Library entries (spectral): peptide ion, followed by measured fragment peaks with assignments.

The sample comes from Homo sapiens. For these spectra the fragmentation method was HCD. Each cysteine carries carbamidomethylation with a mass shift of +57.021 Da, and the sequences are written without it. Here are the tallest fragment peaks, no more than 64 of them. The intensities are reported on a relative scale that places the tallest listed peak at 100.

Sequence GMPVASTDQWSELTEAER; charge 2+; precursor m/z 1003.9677
(909.936 : 100) <y16^2>;(1551.701 : 20) <y13>;(456.231 : 19) <b5>;(934.454 : 16) <y8>;(1622.750 : 14) <y14>;(605.295 : 14) <y5>;(1120.535 : 13) <y9>;(268.168 : 11) <internal-PVA>;(169.135 : 11) <internal-PV-CO>;(375.201 : 10) <y3>;
(994.965 : 9) <precursor-H2O^2>;(385.192 : 9) <b4>;(1248.595 : 9) <y10>;(1363.621 : 9) <y11>;(1464.670 : 9) <y12>;(504.245 : 8) <y4>;(197.130 : 7) <internal-PV>;(901.429 : 7) <y16-NH3^2>;(543.264 : 7) <b6>;(286.124 : 7) <b3>;
(718.378 : 7) <y6>;(175.120 : 6) <y1>;(1073.489 : 6) <b10>;(986.459 : 6);(428.235 : 6) <a5>;(900.933 : 6) <y16-H2O^2>;(847.422 : 5) <y7>;(304.164 : 5) <y2>;(357.199 : 5) <a4>;(887.397 : 5) <b9>;
(380.231 : 5);(759.340 : 4) <b8>;(985.960 : 4);(571.275 : 4) <internal-PVASTD>;(1402.641 : 3) <b13>;(812.375 : 3) <y14^2 M+1>;(941.881 : 3);(891.925 : 3);(626.302 : 3) <b7-H2O>;(901.917 : 3);
(811.875 : 3) <y14^2>;(644.309 : 3) <b7>;(1289.556 : 3) <b12>;(325.189 : 3);(467.264 : 2);(161.075 : 1) <a2>;(699.337 : 1);(355.199 : 1) <internal-PVAS>;(910.628 : 1);(214.157 : 1);
(898.419 : 1);(1231.575 : 1) <y10-NH3>;(885.410 : 1);(525.253 : 1) <b6-H2O>;(1721.811 : 1) <y15>;(888.413 : 1);(189.070 : 1) <b2>;(1779.700 : 1)
Posterior probability: 99%

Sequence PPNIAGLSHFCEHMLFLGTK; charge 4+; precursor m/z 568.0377
(120.081 : 100) <imm. F>;(110.072 : 81) <imm. H>;(136.076 : 53);(129.103 : 40) <y1-H2O>;(147.113 : 32) <y1>;(130.087 : 27) <y1-NH3>;(212.104 : 26) <internal-PN>;(187.108 : 22);(104.054 : 20) <imm. M>;(565.335 : 18) <y5>;
(478.232 : 18);(730.841 : 17) <b13^2>;(159.092 : 16);(200.140 : 15) <internal-NI-CO>;(678.419 : 15) <y6>;(487.565 : 13) <b13^3>;(305.183 : 13) <y3>;(924.450 : 13) <y16^2>;(662.313 : 12) <b12^2>;(102.056 : 12) <imm. E>;
(173.129 : 11);(809.459 : 10) <y7>;(175.119 : 10);(691.834 : 10) <y11^2>;(101.072 : 10);(418.265 : 10) <y4>;(242.151 : 10) <internal-IAG>;(716.845 : 10);(249.123 : 9);(201.124 : 9) <y4-NH3^2>;
(251.104 : 9);(543.772 : 9) <y19^4>;(215.139 : 8);(248.160 : 8) <y2>;(191.118 : 8);(199.181 : 8);(888.940 : 8) <y15^2>;(750.421 : 8) <b8>;(724.698 : 8) <y19^3>;(185.166 : 8);
(261.158 : 8) <internal-LF>;(187.144 : 8);(550.299 : 8) <b6>;(130.066 : 7);(531.242 : 7) <b14^3>;(171.114 : 7) <internal-GL>;(796.351 : 7) <b14^2>;(283.143 : 7);(325.186 : 7) <internal-PNI>;(233.165 : 7) <internal-LF-CO>;
(228.135 : 7) <internal-NI>;(573.340 : 7);(143.118 : 7) <internal-GL-CO>;(592.375 : 7);(647.896 : 7);(167.082 : 6);(507.242 : 6) <y12^3>;(183.113 : 6);(231.113 : 6);(804.374 : 6);
(760.366 : 6) <y12^2>;(157.134 : 6);(217.136 : 6);(235.108 : 5)
Posterior probability: 98%

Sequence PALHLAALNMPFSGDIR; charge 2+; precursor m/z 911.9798
(110.072 : 100) <imm. H>;(288.203 : 91) <y2>;(1291.653 : 68) <y12>;(419.243 : 53) <b4>;(120.081 : 50) <imm. F>;(1220.610 : 48) <y11>;(1404.733 : 44) <y13>;(251.151 : 42) <internal-LH>;(532.327 : 41) <b5>;(136.076 : 37);
(791.405 : 36) <y7>;(1149.575 : 36) <y10>;(169.098 : 32) <b2>;(603.362 : 32) <b6>;(129.103 : 32);(391.247 : 31) <a4>;(175.119 : 30) <y1>;(199.181 : 27);(223.156 : 27) <internal-LH-CO>;(1036.478 : 25);
(903.472 : 24) <precursor-NH3^2>;(771.399 : 23) <y14^2>;(674.401 : 23) <b7>;(504.331 : 21) <a5>;(787.486 : 16) <b8>;(322.188 : 16) <internal-ALH>;(258.124 : 15);(101.072 : 15);(147.113 : 14);(282.182 : 14) <b3>;
(350.184 : 14);(811.507 : 14);(923.454 : 14) <y8 M+1>;(922.442 : 14) <y8>;(904.464 : 12);(159.092 : 11);(1032.566 : 11) <b10>;(1406.718 : 11);(913.778 : 10);(1253.552 : 10);
(901.525 : 10) <b9>;(141.103 : 10) <a2>;(991.494 : 10);(1192.089 : 10);(130.087 : 9);(575.371 : 9) <a6>;(1536.743 : 9);(761.358 : 9);(1254.578 : 8);(828.083 : 8);
(914.127 : 8);(1033.555 : 8);(463.270 : 8);(200.103 : 8);(195.089 : 8);(856.497 : 8);(304.176 : 8);(242.150 : 7);(173.129 : 7);(874.426 : 7);
(201.124 : 7);(393.226 : 7) <internal-HLAA>;(1081.540 : 6);(133.044 : 5)
Posterior probability: 90%

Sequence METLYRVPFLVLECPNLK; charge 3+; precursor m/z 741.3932
(120.081 : 100) <imm. F>;(873.453 : 35) <y7>;(471.294 : 33) <y4>;(233.096 : 30) <a2>;(760.367 : 28) <y6>;(261.091 : 26) <b2>;(104.053 : 25) <imm. M>;(136.076 : 24) <imm. Y>;(110.072 : 23);(631.323 : 19) <y5>;
(981.551 : 18) <y16^2>;(972.525 : 18) <y8>;(185.165 : 18) <internal-LV-CO>;(761.360 : 17);(147.113 : 16) <y1>;(1250.664 : 16) <b10>;(1137.581 : 16) <b9>;(199.181 : 15);(212.103 : 13) <internal-PN>;(325.188 : 13) <internal-PNL>;
(188.074 : 13);(129.103 : 13) <y1-H2O>;(159.092 : 11);(101.072 : 11);(213.160 : 11) <internal-LV>;(166.087 : 11);(893.457 : 10) <b7>;(215.139 : 10) <internal-TL>;(245.129 : 9) <internal-PF>;(288.203 : 9);
(233.165 : 9);(130.087 : 8) <y1-NH3>;(362.138 : 8) <b3>;(102.056 : 8) <imm. E>;(175.119 : 8);(185.093 : 8);(260.197 : 7) <y2>;(133.043 : 7) <imm. C(cam)>;(874.985 : 7);(130.065 : 7);
(187.144 : 7) <internal-TL-CO>;(200.140 : 7);(217.134 : 7) <internal-PF-CO>;(276.134 : 7);(201.124 : 6);(625.833 : 6) <b10^2>;(103.055 : 6);(1350.736 : 6) <b11 M+1>;(794.384 : 6) <b6>;(914.440 : 6);
(1349.721 : 6) <b11>;(931.531 : 6);(167.081 : 6);(846.437 : 6);(1046.561 : 6);(454.270 : 6) <y4-NH3>;(1085.618 : 6);(243.134 : 6) <internal-LE>;(569.297 : 6) <b9^2>;(1027.530 : 5);
(197.129 : 5) <internal-VP>;(169.134 : 5) <internal-VP-CO>;(358.214 : 5) <internal-PFL>;(227.176 : 5)
Posterior probability: 99%